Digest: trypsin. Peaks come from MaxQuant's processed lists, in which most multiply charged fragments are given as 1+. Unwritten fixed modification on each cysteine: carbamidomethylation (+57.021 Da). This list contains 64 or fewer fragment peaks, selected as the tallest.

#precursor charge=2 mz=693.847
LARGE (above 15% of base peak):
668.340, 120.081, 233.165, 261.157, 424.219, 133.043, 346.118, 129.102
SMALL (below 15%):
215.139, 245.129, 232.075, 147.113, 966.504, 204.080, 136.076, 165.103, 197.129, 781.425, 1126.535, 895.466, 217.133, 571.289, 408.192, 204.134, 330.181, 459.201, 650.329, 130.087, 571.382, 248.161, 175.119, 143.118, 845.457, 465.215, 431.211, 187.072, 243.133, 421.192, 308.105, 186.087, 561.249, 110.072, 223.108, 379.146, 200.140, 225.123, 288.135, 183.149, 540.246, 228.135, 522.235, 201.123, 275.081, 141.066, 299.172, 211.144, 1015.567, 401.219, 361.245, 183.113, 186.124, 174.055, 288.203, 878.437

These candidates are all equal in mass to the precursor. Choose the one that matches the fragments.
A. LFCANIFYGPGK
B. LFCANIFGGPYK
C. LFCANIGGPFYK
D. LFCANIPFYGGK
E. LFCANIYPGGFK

It is D, LFCANIPFYGGK.

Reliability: near certain, 99%
Interpreted peaks:
| m/z | ion |
|---|---|
| 120.081 | imm F |
| 129.102 | y1-H2O |
| 130.087 | y1-NH3 |
| 133.043 | imm C(cam) |
| 136.076 | imm Y |
| 147.113 | y1 |
| 183.149 | int. IP-CO |
| 186.087 | int. AN |
| 186.124 | y2-H2O |
| 200.140 | int. NI-CO |
| 204.080 | int. CA-CO |
| 204.134 | y2 |
| 211.144 | int. IP |
| 217.133 | int. PF-CO |
| 228.135 | int. NI |
| 232.075 | int. CA |
| 233.165 | a2 |
| 245.129 | int. PF |
| 261.157 | b2 |
| 299.172 | int. ANI |
| 308.105 | int. FC |
| 346.118 | int. CAN |
| 379.146 | int. FCA |
| 408.192 | int. PFY |
| 421.192 | b3 |
| 424.219 | y4 |
| 459.201 | int. CANI |
| 465.215 | int. PFYG |
| 522.235 | int. PFYGG |
| 571.289 | y5 |
| 668.340 | y6 |
| 781.425 | y7 |
| 878.437 | y8-NH3 |
| 895.466 | y8 |
| 966.504 | y9 |
| 1126.535 | b9 |